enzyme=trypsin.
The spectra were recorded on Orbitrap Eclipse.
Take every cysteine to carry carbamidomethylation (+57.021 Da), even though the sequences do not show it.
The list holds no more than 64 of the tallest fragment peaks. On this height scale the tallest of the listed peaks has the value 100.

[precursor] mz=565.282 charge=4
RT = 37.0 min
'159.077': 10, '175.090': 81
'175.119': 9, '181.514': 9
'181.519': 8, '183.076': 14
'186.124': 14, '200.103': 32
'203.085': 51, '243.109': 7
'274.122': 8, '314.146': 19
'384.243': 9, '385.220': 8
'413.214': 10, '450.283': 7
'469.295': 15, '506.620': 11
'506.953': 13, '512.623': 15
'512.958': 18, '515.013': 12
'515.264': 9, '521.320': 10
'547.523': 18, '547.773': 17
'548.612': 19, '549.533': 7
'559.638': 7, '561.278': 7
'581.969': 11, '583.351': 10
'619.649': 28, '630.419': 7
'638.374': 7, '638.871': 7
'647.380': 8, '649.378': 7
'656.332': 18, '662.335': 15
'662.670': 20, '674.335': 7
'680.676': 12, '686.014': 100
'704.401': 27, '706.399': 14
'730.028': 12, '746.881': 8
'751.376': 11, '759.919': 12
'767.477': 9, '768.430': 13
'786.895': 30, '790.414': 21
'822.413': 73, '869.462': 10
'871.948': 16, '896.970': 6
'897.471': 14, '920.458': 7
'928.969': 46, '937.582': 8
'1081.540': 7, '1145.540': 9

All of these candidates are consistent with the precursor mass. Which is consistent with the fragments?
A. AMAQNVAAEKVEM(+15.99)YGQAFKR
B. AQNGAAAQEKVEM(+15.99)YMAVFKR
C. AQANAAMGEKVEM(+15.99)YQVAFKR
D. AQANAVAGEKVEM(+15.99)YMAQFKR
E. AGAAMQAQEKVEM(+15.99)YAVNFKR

A.

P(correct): 99%
Identified fragments: y1 = 175.119, y3 = 450.283, y4 = 521.320, y5 = 649.378, y6 = 706.399, y7 = 869.462, y9 = 1145.540, y12^2+ = 751.376, y13^2+ = 786.895, y14^2+ = 822.413, y14^3+ = 548.612, y15^2+ = 871.948, y16^2+ = 928.969, y16^3+ = 619.649, y17^3+ = 662.335, y18^3+ = 686.014, y19^4+ = 547.523, b2 = 203.085, b3 = 274.122, y9-CH4SO = 1081.540, y14-CH4SO^2+ = 790.414, y16-CH4SO^2+ = 896.970, y16-NH3^2+ = 920.458, a2 = 175.090, int(AQ) = 200.103, int(QN) = 243.109, int(AQN) = 314.146, int(AQNV) = 413.214, y19^4+ iso1 = 547.773, y17^3+ iso1 = 662.670